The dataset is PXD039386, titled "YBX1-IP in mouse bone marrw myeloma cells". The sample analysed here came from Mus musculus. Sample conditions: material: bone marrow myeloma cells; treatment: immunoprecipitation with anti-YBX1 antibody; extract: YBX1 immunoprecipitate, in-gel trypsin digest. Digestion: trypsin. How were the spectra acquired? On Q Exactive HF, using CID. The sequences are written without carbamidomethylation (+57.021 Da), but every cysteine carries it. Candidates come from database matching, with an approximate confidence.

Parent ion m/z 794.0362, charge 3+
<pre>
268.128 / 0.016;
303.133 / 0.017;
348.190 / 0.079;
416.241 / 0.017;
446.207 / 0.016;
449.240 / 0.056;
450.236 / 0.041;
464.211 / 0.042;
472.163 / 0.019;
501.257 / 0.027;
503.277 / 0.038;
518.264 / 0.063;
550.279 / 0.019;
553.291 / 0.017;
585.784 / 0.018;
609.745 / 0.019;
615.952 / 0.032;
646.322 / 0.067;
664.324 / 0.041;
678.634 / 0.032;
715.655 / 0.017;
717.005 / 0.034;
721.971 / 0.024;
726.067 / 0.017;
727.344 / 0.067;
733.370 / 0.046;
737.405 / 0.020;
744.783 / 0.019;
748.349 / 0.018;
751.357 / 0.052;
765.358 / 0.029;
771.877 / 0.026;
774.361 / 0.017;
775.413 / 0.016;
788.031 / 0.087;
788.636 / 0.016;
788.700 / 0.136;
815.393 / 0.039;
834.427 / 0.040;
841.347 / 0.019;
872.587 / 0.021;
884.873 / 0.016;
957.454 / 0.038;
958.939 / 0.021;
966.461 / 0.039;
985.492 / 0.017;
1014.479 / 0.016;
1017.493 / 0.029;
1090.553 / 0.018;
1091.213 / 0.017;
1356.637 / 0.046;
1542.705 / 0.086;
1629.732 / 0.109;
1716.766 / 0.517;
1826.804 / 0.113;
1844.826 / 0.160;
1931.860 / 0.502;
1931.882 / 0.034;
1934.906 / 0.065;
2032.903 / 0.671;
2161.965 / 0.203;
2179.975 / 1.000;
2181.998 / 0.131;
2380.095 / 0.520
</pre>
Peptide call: SLFTSQSSGEGEAHQTTESPTAK
Est. probability: 99%
Chemical formula: C98H154N28O41
Precursor mass error: +1.7 ppm
Explained intensity: 79%
Cleavages seen: 13 of 22
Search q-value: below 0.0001
Protein: Inactive tyrosine-protein kinase PEAK1 (Peak1, Q69Z38)
Taxon: Mus musculus
Ion assignments: y5 (503.28), y7 (733.37), y8 (834.43), y10++ (550.28), y11++ (585.78), y13 (1356.64), y15 (1542.71), y16 (1629.73), y17 (1716.77), y18 (1844.83), y19 (1931.86), y20 (2032.90), y21 (2179.98), b3 (348.19), b4 (449.24), b6 (664.32), b7 (751.36), y18-H2O (1826.80), y21-H2O (2161.97), b5-H2O (518.26), b6-H2O (646.32), parent-H2O+++ (788.03), parent (2380.10), FTSQ internal (464.21)